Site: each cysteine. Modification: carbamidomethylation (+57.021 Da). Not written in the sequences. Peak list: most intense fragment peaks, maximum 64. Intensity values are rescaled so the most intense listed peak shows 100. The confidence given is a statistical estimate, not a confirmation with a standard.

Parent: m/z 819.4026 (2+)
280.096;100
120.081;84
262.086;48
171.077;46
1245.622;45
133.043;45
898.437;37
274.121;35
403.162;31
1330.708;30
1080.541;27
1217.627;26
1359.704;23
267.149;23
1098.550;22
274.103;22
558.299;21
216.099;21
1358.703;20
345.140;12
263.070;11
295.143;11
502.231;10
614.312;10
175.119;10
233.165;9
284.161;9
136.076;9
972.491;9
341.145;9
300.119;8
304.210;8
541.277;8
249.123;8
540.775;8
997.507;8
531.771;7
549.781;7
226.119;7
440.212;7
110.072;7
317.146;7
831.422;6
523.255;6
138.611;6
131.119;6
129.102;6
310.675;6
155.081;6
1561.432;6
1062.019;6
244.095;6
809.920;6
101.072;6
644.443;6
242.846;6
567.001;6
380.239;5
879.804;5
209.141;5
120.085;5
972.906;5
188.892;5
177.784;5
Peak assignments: y2 280.10, b2 216.10, b5 558.30, b9 898.44, b10 997.51, b11 1098.55, b11^2 549.78, b12 1245.62, b13 1358.70, y2-H2O 262.09, b5-NH3 541.28, b11-H2O 1080.54, b11-H2O^2 540.78, b12-H2O^2 614.31, a12 1217.63, a13 1330.71, PG internal 155.08, PGA internal 226.12, GAD internal 244.10, TF internal 249.12, IC internal 274.12, PGAD internal 341.15, PGADV internal 440.21, Q immonium 101.07, F immonium 120.08, C(cam) immonium 133.04, b13 iso1 1359.70
Ranking:
- SQSVRPGADVTFICT - 99%
Calculated mass: 1636.7879 Da
Precursor error: +1.7 ppm
Intensity explained: 65%
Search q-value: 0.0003
Protein match: Basement membrane-specific heparan sulfate proteoglycan core protein (HSPG2, P98160)
Position in protein: 1780-1794
Species: Homo sapiens
Measured neutral mass: 1636.791 Da
Termini: one end was not made by the enzyme

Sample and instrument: The sample was prepared from Homo sapiens. Sample conditions: material: brain microvessels; extract: tryptic peptides (FASP). Proteins were cut into peptides with trypsin. MS/MS on Q Exactive HF, fragmentation by HCD.